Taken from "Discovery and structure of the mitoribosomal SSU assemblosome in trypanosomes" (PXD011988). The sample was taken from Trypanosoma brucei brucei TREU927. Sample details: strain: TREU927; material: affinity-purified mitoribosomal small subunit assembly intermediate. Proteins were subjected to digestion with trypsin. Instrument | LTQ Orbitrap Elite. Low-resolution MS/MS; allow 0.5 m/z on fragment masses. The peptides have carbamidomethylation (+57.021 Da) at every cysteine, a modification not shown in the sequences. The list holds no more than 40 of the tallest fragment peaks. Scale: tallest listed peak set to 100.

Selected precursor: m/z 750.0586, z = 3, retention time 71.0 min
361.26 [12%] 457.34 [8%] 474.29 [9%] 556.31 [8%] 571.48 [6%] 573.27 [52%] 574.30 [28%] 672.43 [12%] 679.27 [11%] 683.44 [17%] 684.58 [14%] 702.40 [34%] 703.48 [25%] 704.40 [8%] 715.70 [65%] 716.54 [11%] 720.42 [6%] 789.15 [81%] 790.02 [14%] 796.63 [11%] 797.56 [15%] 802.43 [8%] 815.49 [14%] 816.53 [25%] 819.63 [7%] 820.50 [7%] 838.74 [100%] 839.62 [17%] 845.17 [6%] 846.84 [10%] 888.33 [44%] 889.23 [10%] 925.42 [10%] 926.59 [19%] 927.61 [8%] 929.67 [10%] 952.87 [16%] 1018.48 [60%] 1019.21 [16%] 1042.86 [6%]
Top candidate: VNMEVVFPSTPAQYFHLLR
P(correct): 0.90
Runners-up: none found
Modified residues: none
Monoisotopic mass: 2247.1510 Da
Error: +1.3 ppm
Matched intensity: 56%
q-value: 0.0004
Measured neutral mass: 2247.154 Da
Residues the ladder does not order: V1-N2, P8-R19
Assigned peaks:
- 474.29: b4
- 556.31: b5-NH3
- 573.27: b5
- 672.43: b6
- 679.27: y17+++
- 715.70: y12++
- 789.15: y13++
- 802.43: b7-NH3
- 819.63: b7
- 838.74: y14++
- 888.33: y15++
- 952.87: y16++
- 1018.48: y17++